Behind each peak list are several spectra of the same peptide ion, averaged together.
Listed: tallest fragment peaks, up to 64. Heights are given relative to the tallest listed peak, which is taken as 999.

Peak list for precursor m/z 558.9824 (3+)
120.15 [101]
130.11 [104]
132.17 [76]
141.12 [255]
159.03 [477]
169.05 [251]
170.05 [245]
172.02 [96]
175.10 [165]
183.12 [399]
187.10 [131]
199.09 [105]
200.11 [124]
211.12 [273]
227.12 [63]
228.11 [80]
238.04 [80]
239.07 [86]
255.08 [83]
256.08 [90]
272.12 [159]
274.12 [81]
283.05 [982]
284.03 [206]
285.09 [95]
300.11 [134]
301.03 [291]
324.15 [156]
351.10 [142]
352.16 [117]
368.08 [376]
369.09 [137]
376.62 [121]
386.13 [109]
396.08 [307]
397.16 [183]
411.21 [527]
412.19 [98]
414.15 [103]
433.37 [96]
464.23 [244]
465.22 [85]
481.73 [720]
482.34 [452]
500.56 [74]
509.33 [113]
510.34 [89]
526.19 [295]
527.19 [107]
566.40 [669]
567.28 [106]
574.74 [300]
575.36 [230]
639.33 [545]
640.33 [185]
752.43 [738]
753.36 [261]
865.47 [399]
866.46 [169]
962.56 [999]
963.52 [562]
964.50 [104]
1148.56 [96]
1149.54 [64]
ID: EGNLIWPLLLDHVR - 99%
Chemical formula: C78H123N21O20
Explained intensity: 56%
Backbone bonds with an ion: 12 of 13
Species: Zea mays
Stretches of unproven order: E1-G2
Peak labels: imm. W 159.03, b2-H2O 169.05, y1 175.10, b2 187.10, y2 274.12, b3-H2O 283.05, b3 301.03, a4 386.13, y3 411.21, y3 isotope 412.19, b4 414.15, y7^2+ 433.37, y8^2+ 481.73, y4 526.19, y9^2+ 574.74, y5 639.33, y5 isotope 640.33, y6 752.43, y6 isotope 753.36, y7 865.47, y7 isotope 866.46, y8 962.56, y8 isotope 963.52, y9 1148.56

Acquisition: Biological source: Zea mays. Fragmented by HCD. Expect fragment mass errors of up to 0.5 m/z.